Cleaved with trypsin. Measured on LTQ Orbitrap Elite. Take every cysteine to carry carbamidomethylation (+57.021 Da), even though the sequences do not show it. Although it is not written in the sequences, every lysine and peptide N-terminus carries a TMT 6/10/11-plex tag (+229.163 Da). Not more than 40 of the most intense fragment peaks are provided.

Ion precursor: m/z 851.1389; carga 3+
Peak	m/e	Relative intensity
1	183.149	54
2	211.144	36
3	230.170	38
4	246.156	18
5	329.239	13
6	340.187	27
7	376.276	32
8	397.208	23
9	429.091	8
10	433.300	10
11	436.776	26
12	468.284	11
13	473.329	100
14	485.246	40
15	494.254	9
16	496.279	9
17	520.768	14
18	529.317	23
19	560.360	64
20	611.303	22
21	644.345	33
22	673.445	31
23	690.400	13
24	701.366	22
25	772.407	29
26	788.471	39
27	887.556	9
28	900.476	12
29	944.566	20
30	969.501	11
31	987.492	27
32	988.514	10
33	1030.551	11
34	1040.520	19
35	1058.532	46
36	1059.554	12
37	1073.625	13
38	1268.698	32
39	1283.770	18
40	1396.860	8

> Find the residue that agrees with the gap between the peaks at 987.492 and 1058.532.
The spacing of 71.040 matches alanine (A), whose residue mass is 71.037.

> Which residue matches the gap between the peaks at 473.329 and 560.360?
The distance between the peaks is 87.031, which fits the residue mass of serine (S), 87.032.

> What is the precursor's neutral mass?
By the relation M = (m/z − 1.00728) × 3, M is 2550.395 Da.

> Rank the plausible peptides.
- VAEN[Deamidated]GAQSAPLPLEGVDISPK: 99%

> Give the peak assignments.
internal PL-CO at 183.149 | internal PL at 211.144 | cleaved tag at 230.170 | b1 at 329.239 | internal PLE at 340.187 | y1 at 376.276 | internal PLEG at 397.208 | y2 at 473.329 | internal PLEGV at 496.279 | b3 at 529.317 | y3 at 560.360 | internal PLEGVD at 611.303 | b4 at 644.345 | y4 at 673.445 | y11-NH3^2 at 690.400 | b5 at 701.366 | b6 at 772.407 | y5 at 788.471 | y7 at 944.566 | b8 at 987.492 | b9-H2O at 1040.520 | b9 at 1058.532